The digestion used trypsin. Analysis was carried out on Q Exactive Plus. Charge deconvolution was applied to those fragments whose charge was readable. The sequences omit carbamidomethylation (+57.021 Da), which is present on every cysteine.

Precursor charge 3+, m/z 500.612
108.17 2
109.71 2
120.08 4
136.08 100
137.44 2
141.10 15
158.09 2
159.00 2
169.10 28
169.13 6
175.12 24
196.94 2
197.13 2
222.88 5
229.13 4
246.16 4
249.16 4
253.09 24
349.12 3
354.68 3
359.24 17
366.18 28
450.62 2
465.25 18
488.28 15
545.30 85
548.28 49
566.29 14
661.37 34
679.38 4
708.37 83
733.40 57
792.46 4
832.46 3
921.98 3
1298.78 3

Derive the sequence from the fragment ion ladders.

From precursor m/z 500.612 and charge 3+, the neutral mass comes to 1498.814 Da.

y-ion ladder, read starting at the C-terminus, from H2O plus a proton (19.018):
y1 175.12: +156.10 = R
y2 246.16: +71.04 = A
y3 359.24: +113.08 = L/I
y4 488.28: +129.04 = E
y5 545.30: +57.02 = G
y6 708.37: +163.07 = Y
From the final y ion to the whole peptide (MH+): 791.45 = an unassigned stretch

The b ions, taken from the N-terminus, build up from a proton (1.007):
b2 253.09: +252.08 = a gap (could be D + H, in either order)
b3 366.18: +113.09 = L/I
b4 465.25: +99.07 = V
b5 566.29: +101.04 = T
b6 679.38: +113.09 = L/I
b7 792.46: +113.08 = L/I

The steps fix [gap 252.08]LVTLLYGELAR, where a mass stands for residues that they leave open. Read L as L or I.

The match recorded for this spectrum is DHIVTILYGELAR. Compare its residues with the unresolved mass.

252.08 = DH (calculated 252.086)
Calculated mass 1498.814 Da; observed 1498.814 Da.

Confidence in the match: 99%
Peak identities: {"136.08": "Y immonium", "545.30": "y(5)", "708.37": "y(6)", "548.28": "b(5)-18", "661.37": "b(6)-18", "366.18": "b(3)", "253.09": "b(2)", "175.12": "y(1)", "465.25": "b(4)", "359.24": "y(3)", "488.28": "y(4)", "566.29": "b(5)", "229.13": "y(2)-17", "679.38": "b(6)", "246.16": "y(2)", "792.46": "b(7)", "354.68": "y(6)^2+", "158.09": "y(1)-17"}